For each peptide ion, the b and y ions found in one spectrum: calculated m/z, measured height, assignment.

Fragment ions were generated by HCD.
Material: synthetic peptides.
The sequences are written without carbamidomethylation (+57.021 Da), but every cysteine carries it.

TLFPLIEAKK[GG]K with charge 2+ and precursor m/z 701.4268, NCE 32
pic 147.1128 / 6.0 (y1)
pic 215.1390 / 62.0 (b2)
pic 362.2074 / 8.0 (b3)
pic 415.7584 / 5.0 (y6++)
pic 472.3004 / 5.0 (y7++)
pic 517.3456 / 6.0 (y3)
pic 520.8268 / 99.0 (y8++)
pic 572.3442 / 3.0 (b5)
pic 588.3828 / 9.0 (y4)
pic 594.3610 / 46.0 (y9++)
pic 717.4254 / 27.0 (y5)
pic 830.5094 / 28.0 (y6)
pic 943.5935 / 17.0 (y7)
pic 1040.6462 / 100.0 (y8)
pic 1187.7147 / 19.0 (y9)

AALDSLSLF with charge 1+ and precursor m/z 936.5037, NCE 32
pic 143.0815 / 31.6 (b2)
pic 166.0863 / 6.3 (y1)
pic 256.1656 / 52.6 (b3)
pic 279.1703 / 20.0 (y2)
pic 366.2024 / 13.7 (y3)
pic 371.1925 / 68.4 (b4)
pic 458.2245 / 100.0 (b5)
pic 479.2864 / 2.1 (y4)
pic 571.3086 / 23.2 (b6)
pic 658.3406 / 24.2 (b7)
pic 771.4247 / 3.2 (b8)

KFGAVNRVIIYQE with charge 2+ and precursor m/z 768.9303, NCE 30
pic 148.0604 / 8.1 (y1)
pic 276.1190 / 48.8 (y2)
pic 276.1707 / 16.3 (b2)
pic 333.1921 / 3.5 (b3)
pic 387.2245 / 5.8 (b7++)
pic 404.2292 / 7.0 (b4)
pic 436.7587 / 14.0 (b8++)
pic 439.1823 / 44.2 (y3)
pic 493.3007 / 52.3 (b9++)
pic 503.2976 / 7.0 (b5)
pic 549.8428 / 58.1 (b10++)
pic 552.2664 / 9.3 (y4)
pic 631.3744 / 52.3 (b11++)
pic 695.4037 / 70.9 (b12++)
pic 773.4417 / 7.0 (b7)
pic 872.5101 / 14.0 (b8)
pic 920.5200 / 3.5 (y7)
pic 985.5942 / 58.1 (b9)
pic 1034.5629 / 22.1 (y8)
pic 1098.6782 / 80.2 (b10)
pic 1133.6313 / 23.3 (y9)
pic 1204.6685 / 7.0 (y10)
pic 1261.6899 / 100.0 (y11)
pic 1408.7583 / 34.9 (y12)

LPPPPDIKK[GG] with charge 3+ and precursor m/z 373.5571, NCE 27
pic 211.1441 / 22.0 (b2)
pic 251.6710 / 3.0 (y3++)
pic 261.1557 / 7.0 (y1)
pic 308.1969 / 11.0 (b3)
pic 357.7109 / 14.0 (y5++)
pic 389.2507 / 24.0 (y2)
pic 405.2496 / 17.0 (b4)
pic 406.2372 / 100.0 (y6++)
pic 454.7636 / 64.0 (y7++)
pic 502.3347 / 15.0 (y3)
pic 503.2900 / 9.0 (y8++)
pic 617.3617 / 13.0 (y4)
pic 714.4145 / 51.0 (y5)
pic 811.4672 / 40.0 (y6)
pic 908.5200 / 4.0 (y7)

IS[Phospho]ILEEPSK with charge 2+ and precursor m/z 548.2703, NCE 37
pic 147.1128 / 14.0 (y1)
pic 234.1448 / 14.0 (y2)
pic 281.0897 / 5.0 (b2)
pic 331.1976 / 100.0 (y3)
pic 351.6871 / 1.0 (y6++)
pic 460.2402 / 15.0 (y4)
pic 589.2828 / 19.0 (y5)
pic 702.3668 / 22.0 (y6)
pic 815.4509 / 5.0 (y7)
pic 982.4493 / 1.0 (y8)

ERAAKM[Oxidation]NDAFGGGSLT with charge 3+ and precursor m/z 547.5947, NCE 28
pic 120.0655 / 86.1 (y1)
pic 233.1496 / 15.3 (y2)
pic 286.1510 / 5.6 (b2)
pic 320.1816 / 1.4 (y3)
pic 357.1881 / 2.8 (b3)
pic 409.2029 / 1.4 (b7++)
pic 428.2252 / 16.7 (b4)
pic 466.7164 / 8.3 (b8++)
pic 502.2349 / 8.3 (b9++)
pic 556.3202 / 6.9 (b5)
pic 575.7691 / 15.3 (b10++)
pic 604.2798 / 9.7 (b11++)
pic 632.7906 / 9.7 (b12++)
pic 661.3013 / 27.8 (b13++)
pic 703.3556 / 1.4 (b6)
pic 704.8173 / 100.0 (b14++)
pic 761.3594 / 20.8 (b15++)
pic 817.3985 / 1.4 (b7)
pic 932.4254 / 2.8 (b8)
pic 1003.4626 / 2.8 (b9)
pic 1150.5310 / 1.4 (b10)

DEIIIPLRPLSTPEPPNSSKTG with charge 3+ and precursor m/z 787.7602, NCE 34
pic 177.0870 / 2.0 (y2)
pic 245.0768 / 100.0 (b2)
pic 305.1819 / 7.0 (y3)
pic 358.1609 / 82.0 (b3)
pic 392.2140 / 3.0 (y4)
pic 394.2009 / 12.0 (y8++)
pic 471.2449 / 25.0 (b4)
pic 479.2460 / 3.0 (y5)
pic 507.2485 / 2.0 (y10++)
pic 584.3290 / 2.0 (b5)
pic 593.2889 / 2.0 (y6)
pic 690.3417 / 5.0 (y7)
pic 784.4073 / 2.0 (y15++)
pic 787.3945 / 39.0 (y8)
pic 787.9431 / 3.0 (b14++)
pic 889.4758 / 36.0 (y17++)
pic 946.0178 / 14.0 (y18++)
pic 1002.5599 / 9.0 (y19++)
pic 1013.4898 / 4.0 (y10)
pic 1059.1019 / 2.0 (y20++)

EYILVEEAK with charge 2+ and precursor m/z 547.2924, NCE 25
pic 147.1128 / 3.0 (y1)
pic 218.1499 / 10.0 (y2)
pic 293.1132 / 35.0 (b2)
pic 344.6974 / 6.0 (y6++)
pic 347.1925 / 8.0 (y3)
pic 401.2395 / 12.0 (y7++)
pic 406.1973 / 11.0 (b3)
pic 476.2351 / 62.0 (y4)
pic 482.7711 / 1.0 (y8++)
pic 519.2813 / 3.0 (b4)
pic 575.3035 / 91.0 (y5)
pic 688.3876 / 100.0 (y6)
pic 801.4716 / 45.0 (y7)
pic 964.5350 / 2.0 (y8)

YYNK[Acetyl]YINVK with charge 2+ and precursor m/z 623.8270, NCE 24
pic 147.1128 / 11.0 (y1)
pic 246.1812 / 7.0 (y2)
pic 327.1339 / 35.0 (b2)
pic 360.2242 / 24.0 (y3)
pic 403.7422 / 2.0 (y6++)
pic 441.1768 / 9.0 (b3)
pic 460.7636 / 32.0 (y7++)
pic 473.3082 / 16.0 (y4)
pic 542.2953 / 28.0 (y8++)
pic 611.2824 / 16.0 (b4)
pic 636.3715 / 40.0 (y5)
pic 774.3457 / 5.0 (b5)
pic 806.4771 / 24.0 (y6)
pic 887.4298 / 5.0 (b6)
pic 920.5200 / 100.0 (y7)
pic 1001.4727 / 2.0 (b7)
pic 1083.5834 / 14.0 (y8)
pic 1100.5411 / 5.0 (b8)